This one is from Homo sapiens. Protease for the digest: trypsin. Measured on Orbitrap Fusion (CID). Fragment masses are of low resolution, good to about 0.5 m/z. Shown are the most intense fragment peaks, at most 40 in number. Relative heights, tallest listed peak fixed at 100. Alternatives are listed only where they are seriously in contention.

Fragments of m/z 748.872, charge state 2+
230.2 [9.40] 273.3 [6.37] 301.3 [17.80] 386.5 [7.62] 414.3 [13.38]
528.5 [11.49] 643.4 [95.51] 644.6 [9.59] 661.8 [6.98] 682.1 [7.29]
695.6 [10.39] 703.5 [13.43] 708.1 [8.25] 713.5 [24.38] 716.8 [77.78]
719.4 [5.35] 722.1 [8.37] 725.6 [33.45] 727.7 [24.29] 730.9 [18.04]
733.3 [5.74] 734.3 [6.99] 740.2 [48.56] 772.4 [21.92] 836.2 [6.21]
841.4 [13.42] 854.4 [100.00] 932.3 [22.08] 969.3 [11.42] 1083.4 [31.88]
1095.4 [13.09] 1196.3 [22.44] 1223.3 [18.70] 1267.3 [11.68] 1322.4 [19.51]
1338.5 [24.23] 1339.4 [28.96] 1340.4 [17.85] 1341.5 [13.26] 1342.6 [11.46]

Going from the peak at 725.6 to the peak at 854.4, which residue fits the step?
It works out to 128.8, which fits glutamate (E) (residue mass 129.0).

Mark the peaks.
273.3 -> a_1; 301.3 -> b_1; 386.5 -> a_2; 414.3 -> b_2; 528.5 -> b_3; 643.4 -> b_4; 644.6 -> b_4 iso1; 725.6 -> y_5; 740.2 -> prec-H2O 2+; 772.4 -> b_5; 836.2 -> y_6-H2O; 854.4 -> y_6; 932.3 -> b_6; 969.3 -> y_7; 1083.4 -> y_8; 1095.4 -> b_7; 1196.3 -> y_9; 1223.3 -> b_8; 1322.4 -> b_9

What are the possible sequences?
[TMT6plex]-AINDEC[Carbamidomethyl]YQVR
Est. probability: 99%

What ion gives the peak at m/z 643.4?
m/z 643.4, ion b_4, the first 4 residues (AIND), charge 1+.

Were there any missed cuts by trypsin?
Zero missed sites.